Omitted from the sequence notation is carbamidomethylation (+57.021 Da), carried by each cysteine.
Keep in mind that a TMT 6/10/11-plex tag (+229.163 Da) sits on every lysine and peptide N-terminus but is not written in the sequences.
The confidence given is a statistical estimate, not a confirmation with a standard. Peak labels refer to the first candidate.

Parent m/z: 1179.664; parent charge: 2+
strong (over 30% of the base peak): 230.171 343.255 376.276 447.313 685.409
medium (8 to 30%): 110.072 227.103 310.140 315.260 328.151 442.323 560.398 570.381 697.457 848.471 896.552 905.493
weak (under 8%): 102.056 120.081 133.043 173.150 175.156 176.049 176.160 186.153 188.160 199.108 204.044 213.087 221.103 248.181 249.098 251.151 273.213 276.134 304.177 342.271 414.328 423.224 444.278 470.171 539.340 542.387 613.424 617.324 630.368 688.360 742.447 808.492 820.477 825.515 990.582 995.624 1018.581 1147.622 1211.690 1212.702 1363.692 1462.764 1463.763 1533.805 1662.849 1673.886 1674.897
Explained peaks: cleaved tag 230.171, b1 343.255, b4 685.409, y2 447.313, y1 376.276, b2 442.323, a1 315.260, immonium H 110.072, y3 560.398, y4 697.457, b6 905.493, b3 570.381, y6 896.552, b5 848.471, a2 414.328, b8 1147.622, b7 1018.581, b10 1363.692, y5-17 808.492, y7 995.624, b11+i 1463.763, y9+i 1212.702, b11 1462.764, y5 825.515, a3 542.387, y9 1211.690, a7 990.582, internal HL 251.151, a5 820.477, b12 1533.805, immonium E 102.056
Call: LVQDYGLESEVAQHLAK
Estimated probability: 99%
Chemical formula: C100[13C]8H174N24[15N]2O32; Matched intensity: 79%; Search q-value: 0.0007; Protein: Glycerol-3-phosphate dehydrogenase, mitochondrial (Gpd2, Q64521); Species: Mus musculus; Observed mass: 2357.313 Da

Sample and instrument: Source species: Mus musculus. Experimental condition: strain: C57BL/6 background; material: tibialis anterior muscle; health: mixed: healthy and Duchenne muscular dystrophy models; time: 16 weeks of age; multiplexed genotypes: wild type, mdx, mdx52 (3 mice each); fraction: IEF fraction 63. The sample was digested using trypsin. The mass spectrometer used was Q Exactive, with HCD as the fragmentation method.